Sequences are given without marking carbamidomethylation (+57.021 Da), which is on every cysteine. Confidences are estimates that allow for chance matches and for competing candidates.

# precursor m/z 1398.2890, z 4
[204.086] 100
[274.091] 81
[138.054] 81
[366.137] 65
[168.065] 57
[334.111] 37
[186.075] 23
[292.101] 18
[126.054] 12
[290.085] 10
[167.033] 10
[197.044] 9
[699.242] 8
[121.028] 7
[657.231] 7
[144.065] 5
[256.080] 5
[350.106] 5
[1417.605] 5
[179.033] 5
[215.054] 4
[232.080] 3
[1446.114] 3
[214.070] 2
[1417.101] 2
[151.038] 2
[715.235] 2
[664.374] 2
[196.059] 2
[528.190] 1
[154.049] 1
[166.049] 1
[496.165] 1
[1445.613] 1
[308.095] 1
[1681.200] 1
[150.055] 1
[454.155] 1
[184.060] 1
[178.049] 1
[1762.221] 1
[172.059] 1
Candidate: unknown
Precursor neutral mass: 5589.127 Da

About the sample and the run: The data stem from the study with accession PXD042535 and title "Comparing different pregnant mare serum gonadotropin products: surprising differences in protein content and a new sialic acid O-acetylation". The sample is from Equus caballus. Sample details: material: pregnant mare serum gonadotropin product; product: company B. Protease for the digest: trypsin. The instrument in this experiment was Q Exactive.